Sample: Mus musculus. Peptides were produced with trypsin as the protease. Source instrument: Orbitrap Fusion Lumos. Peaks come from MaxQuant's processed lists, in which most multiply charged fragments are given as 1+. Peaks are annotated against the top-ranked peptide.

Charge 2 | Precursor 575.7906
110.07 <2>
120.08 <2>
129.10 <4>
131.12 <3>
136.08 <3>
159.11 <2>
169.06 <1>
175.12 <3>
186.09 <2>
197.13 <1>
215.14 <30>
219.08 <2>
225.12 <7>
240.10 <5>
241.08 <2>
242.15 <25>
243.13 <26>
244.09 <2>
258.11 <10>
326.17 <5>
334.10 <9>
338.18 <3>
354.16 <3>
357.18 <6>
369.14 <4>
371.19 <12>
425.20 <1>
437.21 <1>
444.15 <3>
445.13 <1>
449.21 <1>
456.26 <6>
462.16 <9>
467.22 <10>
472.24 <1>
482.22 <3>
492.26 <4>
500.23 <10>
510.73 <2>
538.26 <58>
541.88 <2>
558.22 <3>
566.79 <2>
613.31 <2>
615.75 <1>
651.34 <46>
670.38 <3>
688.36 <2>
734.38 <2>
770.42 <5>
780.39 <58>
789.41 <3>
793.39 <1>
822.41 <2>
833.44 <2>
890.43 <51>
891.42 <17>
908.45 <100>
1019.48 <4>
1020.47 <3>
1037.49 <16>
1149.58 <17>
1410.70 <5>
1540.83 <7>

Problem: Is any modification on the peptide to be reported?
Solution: Yes, it has formylation on T7.

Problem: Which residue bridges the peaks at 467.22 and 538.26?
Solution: The observed gap, 71.04, agrees with the residue mass of alanine (A), 71.04.

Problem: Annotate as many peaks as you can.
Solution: 136.08 is Y immonium, 175.12 is y(1), 215.14 is a(2), 225.12 is b(2)-H2O, 240.10 is int. EQ-H2O, 243.13 is b(2), 258.11 is int. EQ, 326.17 is y(5)++, 338.18 is y(2), 354.16 is b(3)-NH3, 371.19 is b(3), 449.21 is y(3)-H2O, 467.22 is y(3), 472.24 is a(4), 482.22 is b(4)-H2O, 500.23 is b(4), 510.73 is y(8)-NH3++, 538.26 is y(4), 566.79 is precursor-H2O++, 613.31 is b(5), 651.34 is y(5), 780.39 is y(6), 890.43 is y(7)-H2O, 891.42 is y(7)-NH3, 908.45 is y(7), 1019.48 is y(8)-H2O, 1020.47 is y(8)-NH3, 1037.49 is y(8)

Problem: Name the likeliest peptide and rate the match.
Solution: LEQEIAT[+27.9949]YR
Posterior probability: 0.90

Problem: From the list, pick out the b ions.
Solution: b2, b3, b4 and b5.